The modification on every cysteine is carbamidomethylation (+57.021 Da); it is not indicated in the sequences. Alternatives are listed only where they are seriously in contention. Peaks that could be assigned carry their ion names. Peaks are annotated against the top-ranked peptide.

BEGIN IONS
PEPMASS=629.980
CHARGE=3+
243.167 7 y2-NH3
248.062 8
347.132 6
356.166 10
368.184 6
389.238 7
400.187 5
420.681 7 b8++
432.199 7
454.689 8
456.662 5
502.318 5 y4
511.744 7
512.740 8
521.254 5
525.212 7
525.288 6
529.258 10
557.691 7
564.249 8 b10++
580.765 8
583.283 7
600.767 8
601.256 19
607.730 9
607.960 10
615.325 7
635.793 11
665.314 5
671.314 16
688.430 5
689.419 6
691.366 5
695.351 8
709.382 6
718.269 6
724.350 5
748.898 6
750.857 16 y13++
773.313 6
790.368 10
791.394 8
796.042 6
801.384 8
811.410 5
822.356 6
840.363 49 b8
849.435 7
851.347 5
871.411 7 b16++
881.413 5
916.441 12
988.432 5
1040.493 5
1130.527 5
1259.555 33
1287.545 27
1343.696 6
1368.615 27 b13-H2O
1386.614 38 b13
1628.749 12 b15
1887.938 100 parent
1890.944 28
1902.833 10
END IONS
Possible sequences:
* GSRSDSSYRMSATEILK (highly likely, 90%)
Mods: none; Formula: C77H130N24O29S; Calculated monoisotopic mass: 1886.9156 Da; Intensity explained: 38%; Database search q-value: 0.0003; Protein's organism: Mus musculus

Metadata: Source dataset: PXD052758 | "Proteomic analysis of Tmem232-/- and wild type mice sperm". The sample originates from Mus musculus. Conditions of this sample: material: sperm from caudal epididymis; time: 8 weeks old; multiplexed genotypes: Tmem232 knockout and wild type. The proteins were cleaved with trypsin. Instrument for these spectra: timsTOF Pro. Fragments with a clear isotope pattern were recalculated as singly charged ions.